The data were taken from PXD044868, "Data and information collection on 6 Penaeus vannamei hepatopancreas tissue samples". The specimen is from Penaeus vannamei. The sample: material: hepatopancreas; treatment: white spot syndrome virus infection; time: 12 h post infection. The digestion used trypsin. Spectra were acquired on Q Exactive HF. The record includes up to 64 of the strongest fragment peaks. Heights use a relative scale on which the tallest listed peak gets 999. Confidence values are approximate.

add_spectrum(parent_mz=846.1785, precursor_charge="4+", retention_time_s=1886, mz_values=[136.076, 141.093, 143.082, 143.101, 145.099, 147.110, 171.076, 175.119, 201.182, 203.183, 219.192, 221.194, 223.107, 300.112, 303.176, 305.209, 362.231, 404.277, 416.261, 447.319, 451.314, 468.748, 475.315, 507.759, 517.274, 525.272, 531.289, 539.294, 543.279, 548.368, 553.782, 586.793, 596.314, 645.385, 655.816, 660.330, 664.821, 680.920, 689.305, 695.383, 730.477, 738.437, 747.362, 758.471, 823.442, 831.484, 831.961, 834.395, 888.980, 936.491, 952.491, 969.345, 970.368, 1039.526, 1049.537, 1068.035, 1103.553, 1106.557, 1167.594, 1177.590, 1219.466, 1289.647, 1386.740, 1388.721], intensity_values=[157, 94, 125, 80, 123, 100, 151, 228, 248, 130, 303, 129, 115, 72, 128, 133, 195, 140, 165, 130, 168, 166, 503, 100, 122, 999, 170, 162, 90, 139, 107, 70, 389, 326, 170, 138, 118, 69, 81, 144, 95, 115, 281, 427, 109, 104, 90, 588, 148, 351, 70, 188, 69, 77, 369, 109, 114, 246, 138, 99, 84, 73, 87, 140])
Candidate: (+304.21)-GLP(+15.99)GIP(+15.99)GK(+304.21)DGENGEDGAAGP(+15.99)P(+15.99)GAVGPP(+15.99)GPR, fair
Observed mass: 3380.685 Da
Peak identities:
AA internal	143.08
P(+15.99)G internal	171.08
y1	175.12
b1	362.23
a2	447.32
y10^2	468.75
b2	475.32
y11^2	525.27
y5	539.29
y12^2	553.78
y6	596.31
b4	645.39
b8^2	680.92
y7	695.38
a5	730.48
b9^2	738.44
b5	758.47
y9	823.44
y10	936.49
y11	1049.54
y12	1106.56
y13	1177.59